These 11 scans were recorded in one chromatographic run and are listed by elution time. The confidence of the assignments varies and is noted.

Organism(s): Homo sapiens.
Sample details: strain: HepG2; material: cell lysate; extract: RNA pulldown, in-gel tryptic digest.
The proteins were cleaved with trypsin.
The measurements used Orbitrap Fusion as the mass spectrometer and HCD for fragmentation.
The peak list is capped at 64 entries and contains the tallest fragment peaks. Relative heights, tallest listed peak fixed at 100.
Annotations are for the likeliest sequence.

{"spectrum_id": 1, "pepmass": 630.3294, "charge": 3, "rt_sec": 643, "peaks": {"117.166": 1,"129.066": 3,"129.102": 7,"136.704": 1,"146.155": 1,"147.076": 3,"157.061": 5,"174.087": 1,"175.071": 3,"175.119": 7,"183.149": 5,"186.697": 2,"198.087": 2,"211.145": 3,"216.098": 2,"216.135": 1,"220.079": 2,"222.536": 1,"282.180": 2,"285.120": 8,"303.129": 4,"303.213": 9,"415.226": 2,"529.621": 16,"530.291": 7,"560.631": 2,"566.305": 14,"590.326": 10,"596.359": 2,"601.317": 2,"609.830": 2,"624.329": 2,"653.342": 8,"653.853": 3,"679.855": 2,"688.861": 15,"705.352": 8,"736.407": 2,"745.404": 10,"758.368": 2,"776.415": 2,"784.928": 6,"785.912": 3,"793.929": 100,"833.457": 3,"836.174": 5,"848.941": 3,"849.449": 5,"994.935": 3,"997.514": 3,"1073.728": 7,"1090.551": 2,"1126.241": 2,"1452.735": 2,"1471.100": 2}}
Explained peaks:
  147.076 int SS-CO
  157.061 int SS-H2O
  175.071 int SS
  175.119 y1
  198.087 b2-H2O
  216.098 b2
  285.120 b3-H2O
  303.129 b3
  529.621 y14+++
  624.329 precursor-H2O+++
  784.928 y14-H2O++
  793.929 y14++
  848.941 b16-H2O++
  849.449 b16-H2O++ M+1
Interpretation: QSSVTQVTEQSPKVQSR, low, 60%

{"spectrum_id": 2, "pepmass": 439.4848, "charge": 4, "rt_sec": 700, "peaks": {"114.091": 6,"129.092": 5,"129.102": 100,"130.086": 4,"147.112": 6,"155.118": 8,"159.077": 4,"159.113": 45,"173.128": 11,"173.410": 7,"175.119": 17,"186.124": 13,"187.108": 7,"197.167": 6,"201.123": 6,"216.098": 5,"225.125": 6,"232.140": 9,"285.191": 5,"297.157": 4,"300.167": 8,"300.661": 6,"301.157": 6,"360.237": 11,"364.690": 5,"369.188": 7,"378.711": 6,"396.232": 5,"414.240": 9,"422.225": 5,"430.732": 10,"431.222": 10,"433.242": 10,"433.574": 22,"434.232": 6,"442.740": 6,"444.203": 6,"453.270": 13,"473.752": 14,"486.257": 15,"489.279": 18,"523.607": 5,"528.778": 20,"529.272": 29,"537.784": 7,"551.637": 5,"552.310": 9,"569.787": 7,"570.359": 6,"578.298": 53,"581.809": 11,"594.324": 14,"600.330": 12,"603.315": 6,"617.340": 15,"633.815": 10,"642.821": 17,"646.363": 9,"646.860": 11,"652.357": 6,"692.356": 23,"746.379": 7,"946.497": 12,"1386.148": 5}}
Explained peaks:
  159.113 a2
  175.119 y1
  187.108 b2
  285.191 int VGK
  378.711 y7++
  434.232 y8-NH3++
  442.740 y8++
  486.257 y9++
  523.607 y15+++
  569.787 y11-NH3++
  578.298 y11++
  600.330 b6
  633.815 y12-H2O++
  642.821 y12++
  652.357 y6-NH3
  692.356 y13++
Interpretation: SVGKVEPSSQSPGRSPR, very high, 99%

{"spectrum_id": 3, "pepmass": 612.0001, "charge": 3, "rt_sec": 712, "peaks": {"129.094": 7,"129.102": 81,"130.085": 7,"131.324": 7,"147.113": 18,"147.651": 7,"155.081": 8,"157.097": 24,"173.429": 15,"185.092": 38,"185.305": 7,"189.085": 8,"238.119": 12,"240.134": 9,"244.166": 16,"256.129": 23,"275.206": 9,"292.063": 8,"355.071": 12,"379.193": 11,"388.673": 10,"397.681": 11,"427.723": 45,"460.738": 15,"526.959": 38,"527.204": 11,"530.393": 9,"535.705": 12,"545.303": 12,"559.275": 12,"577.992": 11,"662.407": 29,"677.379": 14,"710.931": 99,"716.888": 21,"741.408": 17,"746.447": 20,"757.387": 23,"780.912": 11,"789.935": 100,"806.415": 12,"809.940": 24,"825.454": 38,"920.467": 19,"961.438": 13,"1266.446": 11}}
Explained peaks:
  129.102 y1-H2O
  130.085 y1-NH3
  147.113 y1
  157.097 a2
  185.092 b2
  238.119 b3-H2O
  244.166 y2
  256.129 b3
  526.959 y16+++
  677.379 y13++
  741.408 y15++
  789.935 y16++
  825.454 y17++
Interpretation: SPAPGAPTRSPSTPAKSPK, high, 90%

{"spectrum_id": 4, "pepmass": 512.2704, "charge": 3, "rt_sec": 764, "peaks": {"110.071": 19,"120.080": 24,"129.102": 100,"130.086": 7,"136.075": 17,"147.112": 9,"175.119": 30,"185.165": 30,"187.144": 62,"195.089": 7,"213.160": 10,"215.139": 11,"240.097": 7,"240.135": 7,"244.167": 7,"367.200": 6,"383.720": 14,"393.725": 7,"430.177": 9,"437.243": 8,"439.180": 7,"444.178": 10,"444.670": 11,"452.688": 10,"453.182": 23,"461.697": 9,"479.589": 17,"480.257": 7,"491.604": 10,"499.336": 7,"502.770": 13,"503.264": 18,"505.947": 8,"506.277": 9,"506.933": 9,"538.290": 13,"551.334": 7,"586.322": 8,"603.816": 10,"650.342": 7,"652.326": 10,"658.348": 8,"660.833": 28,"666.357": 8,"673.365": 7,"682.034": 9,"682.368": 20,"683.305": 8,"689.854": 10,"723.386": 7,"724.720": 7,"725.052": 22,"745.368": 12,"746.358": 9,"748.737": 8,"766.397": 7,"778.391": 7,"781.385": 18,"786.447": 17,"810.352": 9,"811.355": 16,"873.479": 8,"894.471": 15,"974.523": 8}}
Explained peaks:
  129.102 y1-H2O
  130.086 y1-NH3
  147.112 y1
  187.144 a2
  215.139 b2
  393.725 y6++
  437.243 y7++
  538.290 y9++
  603.816 y10++
  652.326 y11-NH3++
  660.833 y11++
  786.447 y6
  873.479 y7
  974.523 y8
Interpretation: TLNMTTSPEEKRK, very high, 99%

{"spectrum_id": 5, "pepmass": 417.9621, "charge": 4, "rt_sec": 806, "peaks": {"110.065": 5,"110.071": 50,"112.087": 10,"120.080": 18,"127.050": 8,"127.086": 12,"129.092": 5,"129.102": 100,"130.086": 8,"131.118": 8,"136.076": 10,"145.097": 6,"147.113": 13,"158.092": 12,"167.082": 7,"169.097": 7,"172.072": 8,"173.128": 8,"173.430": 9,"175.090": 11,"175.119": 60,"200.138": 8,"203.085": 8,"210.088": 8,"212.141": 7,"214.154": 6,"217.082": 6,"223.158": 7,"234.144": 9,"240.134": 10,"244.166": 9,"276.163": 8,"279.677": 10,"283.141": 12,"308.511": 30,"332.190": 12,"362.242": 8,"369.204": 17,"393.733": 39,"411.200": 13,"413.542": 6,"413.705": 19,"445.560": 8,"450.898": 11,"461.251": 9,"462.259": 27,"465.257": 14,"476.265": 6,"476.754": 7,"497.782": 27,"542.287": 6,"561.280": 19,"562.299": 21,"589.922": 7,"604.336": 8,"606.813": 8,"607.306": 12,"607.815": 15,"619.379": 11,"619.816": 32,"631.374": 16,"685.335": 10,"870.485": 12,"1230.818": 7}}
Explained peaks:
  110.071 imm(H)
  112.087 imm(R-NH3)
  158.092 y1-NH3
  169.097 b2-NH3
  172.072 int GN
  175.119 y1
  279.677 y4++
  283.141 b3-NH3
  308.511 y7+++
  332.190 y8+++
  393.733 y6++
  413.542 y10+++
  413.705 precursor-NH3++++
  462.259 y7++
  497.782 y8++
  562.299 y9++
  619.816 y10++
  685.335 y11++
Interpretation: KGNMDEAHIDQVRR, very high, 99%

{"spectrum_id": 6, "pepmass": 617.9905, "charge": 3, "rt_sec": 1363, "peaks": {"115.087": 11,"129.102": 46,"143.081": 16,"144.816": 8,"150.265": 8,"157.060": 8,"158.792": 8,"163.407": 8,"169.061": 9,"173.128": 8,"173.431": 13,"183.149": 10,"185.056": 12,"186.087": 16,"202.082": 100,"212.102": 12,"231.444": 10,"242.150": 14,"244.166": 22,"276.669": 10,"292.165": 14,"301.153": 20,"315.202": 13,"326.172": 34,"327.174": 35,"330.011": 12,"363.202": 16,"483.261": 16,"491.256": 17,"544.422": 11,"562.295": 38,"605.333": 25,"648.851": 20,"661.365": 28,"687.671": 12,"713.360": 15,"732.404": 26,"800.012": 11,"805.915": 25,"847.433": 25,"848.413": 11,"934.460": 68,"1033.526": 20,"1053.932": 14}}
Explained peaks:
  115.087 a2
  129.102 y1-H2O
  143.081 b2
  242.150 b3
  244.166 y2
  315.202 y3
  605.333 y13++
  648.851 y14++
  713.360 y15++
  805.915 y17++
Interpretation: AAVGQESPGGLEAGNAKAPK, high, 90%

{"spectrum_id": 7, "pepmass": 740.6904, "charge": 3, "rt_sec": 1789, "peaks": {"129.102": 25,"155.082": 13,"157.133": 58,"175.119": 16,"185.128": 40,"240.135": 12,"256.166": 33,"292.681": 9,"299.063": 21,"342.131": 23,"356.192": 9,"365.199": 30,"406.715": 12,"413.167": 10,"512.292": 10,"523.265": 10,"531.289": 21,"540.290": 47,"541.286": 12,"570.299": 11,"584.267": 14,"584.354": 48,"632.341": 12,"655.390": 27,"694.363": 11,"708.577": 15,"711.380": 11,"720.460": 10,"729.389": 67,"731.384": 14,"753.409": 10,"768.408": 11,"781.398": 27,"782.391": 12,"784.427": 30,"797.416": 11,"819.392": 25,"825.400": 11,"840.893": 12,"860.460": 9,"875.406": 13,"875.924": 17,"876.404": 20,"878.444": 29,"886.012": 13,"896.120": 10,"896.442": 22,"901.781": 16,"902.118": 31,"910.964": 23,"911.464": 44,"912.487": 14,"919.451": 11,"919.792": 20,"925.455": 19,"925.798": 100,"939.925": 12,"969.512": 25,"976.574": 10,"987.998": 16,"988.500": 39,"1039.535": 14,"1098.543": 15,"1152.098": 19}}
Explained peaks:
  175.119 y1
  240.135 int APA
  292.681 y6++
  342.131 int PDE
  512.292 a5
  523.265 b5-NH3
  540.290 b5
  584.354 y6
  655.390 y7
  694.363 b7
  781.398 b8
  784.427 y8
  840.893 y18++
  876.404 y19++
  878.444 b9
  912.487 y10
  969.512 y11
  1098.543 y12
Interpretation: QRSPAPGSPDEEGGAEAPAAGIR, very high, 99%

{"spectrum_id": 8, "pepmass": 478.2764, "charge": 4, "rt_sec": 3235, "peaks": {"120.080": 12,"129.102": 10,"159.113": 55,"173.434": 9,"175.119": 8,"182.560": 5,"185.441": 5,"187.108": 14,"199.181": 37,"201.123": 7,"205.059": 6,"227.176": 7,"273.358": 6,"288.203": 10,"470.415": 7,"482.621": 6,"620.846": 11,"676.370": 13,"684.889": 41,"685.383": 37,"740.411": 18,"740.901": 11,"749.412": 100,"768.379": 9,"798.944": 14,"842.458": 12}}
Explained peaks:
  129.102 y1-H2O
  159.113 int SV-CO
  187.108 int SV
  199.181 a2
  201.123 int LS
  227.176 b2
  684.889 y12++
  685.383 b13++
  740.411 y13-H2O++
  740.901 y13-NH3++
  749.412 y13++
  798.944 y14++
  842.458 y15++
Interpretation: LLSVEGSTLREALTHRK, high, 90%

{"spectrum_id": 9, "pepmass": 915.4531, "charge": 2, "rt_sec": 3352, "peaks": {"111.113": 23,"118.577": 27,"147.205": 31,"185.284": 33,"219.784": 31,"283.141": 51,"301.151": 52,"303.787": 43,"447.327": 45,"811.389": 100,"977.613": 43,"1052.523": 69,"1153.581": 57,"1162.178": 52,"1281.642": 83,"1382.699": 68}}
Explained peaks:
  283.141 b3-H2O
  301.151 b3
  811.389 y7
  1052.523 y10
  1153.581 y11
  1281.642 y13
  1382.699 y14
Interpretation: ATQFTGATGAIMTTETTK, high, 90%

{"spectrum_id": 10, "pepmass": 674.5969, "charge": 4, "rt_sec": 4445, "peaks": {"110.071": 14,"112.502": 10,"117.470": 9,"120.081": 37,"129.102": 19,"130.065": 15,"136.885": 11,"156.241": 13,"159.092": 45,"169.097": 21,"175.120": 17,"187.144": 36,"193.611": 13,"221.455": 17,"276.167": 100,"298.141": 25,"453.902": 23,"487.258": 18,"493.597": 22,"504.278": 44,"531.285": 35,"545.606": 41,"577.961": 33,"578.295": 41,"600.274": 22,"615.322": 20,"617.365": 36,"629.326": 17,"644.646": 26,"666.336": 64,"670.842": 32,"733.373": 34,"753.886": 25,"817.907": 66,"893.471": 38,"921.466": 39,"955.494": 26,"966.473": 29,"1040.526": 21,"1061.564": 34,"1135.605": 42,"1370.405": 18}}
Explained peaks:
  110.071 imm(H)
  120.081 b2-NH3++
  169.097 int PA
  175.120 y1
  276.167 y2
  298.141 int EPA
  504.278 y4
  531.285 y9++
  545.606 b15+++
  577.961 b16+++
  578.295 b16+++ M+1
  617.365 y5
  629.326 b12++
  644.646 b18+++
  670.842 b13-H2O++
  817.907 b15++
  893.471 y7
  966.473 b18++
  1061.564 y9
Interpretation: VRVSGQGLHEGHTFEPAEFIIDTR, high, 90%

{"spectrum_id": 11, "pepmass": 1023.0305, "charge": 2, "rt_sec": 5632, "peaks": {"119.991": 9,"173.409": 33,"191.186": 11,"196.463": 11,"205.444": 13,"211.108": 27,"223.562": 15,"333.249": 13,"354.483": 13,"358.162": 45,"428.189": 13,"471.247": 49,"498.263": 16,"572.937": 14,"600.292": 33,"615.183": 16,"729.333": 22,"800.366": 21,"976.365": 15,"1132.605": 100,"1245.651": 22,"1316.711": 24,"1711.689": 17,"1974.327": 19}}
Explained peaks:
  211.108 b2-H2O
  358.162 b3
  471.247 b4
  600.292 b5
  729.333 b6
  800.366 b7
  1132.605 y11
  1316.711 y13
Interpretation: (ac)-SVELEEALPVTTAEGMAKK, high, 90%